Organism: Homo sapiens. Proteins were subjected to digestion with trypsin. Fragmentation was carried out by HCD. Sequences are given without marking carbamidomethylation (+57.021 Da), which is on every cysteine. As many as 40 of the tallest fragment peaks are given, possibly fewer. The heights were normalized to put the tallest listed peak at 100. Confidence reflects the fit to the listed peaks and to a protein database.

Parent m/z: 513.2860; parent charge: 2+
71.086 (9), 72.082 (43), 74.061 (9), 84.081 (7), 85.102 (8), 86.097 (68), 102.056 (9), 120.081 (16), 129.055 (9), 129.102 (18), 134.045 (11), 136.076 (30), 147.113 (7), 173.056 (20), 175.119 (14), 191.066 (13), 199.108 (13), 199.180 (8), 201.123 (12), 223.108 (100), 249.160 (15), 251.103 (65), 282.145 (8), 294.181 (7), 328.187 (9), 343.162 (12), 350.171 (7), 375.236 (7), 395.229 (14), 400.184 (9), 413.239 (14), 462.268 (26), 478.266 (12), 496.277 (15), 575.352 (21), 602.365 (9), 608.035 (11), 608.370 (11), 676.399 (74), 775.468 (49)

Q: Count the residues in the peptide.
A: 9 amino acid residues.

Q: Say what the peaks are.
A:
72.082 immonium V
74.061 immonium T
86.097 immonium L/I
136.076 immonium Y
175.119 y1
201.123 internal VT
223.108 a2
251.103 b2
350.171 b3
375.236 y3
462.268 y4
575.352 y5
676.399 y6
775.468 y7

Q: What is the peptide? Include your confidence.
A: SYVTLSSLR
Conf.: 99%

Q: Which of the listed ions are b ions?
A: b2 and b3.

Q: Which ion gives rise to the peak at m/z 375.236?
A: The peak at m/z 375.236 is the ion y3, which here means the last 3 residues (SLR), charge 1+.

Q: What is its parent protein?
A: Zinc finger and BTB domain-containing protein 38 (ZBTB38, Q8NAP3), residues 468 to 476.

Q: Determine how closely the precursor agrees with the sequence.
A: The error is +2.1 ppm, given a calculated m/z of 513.2849.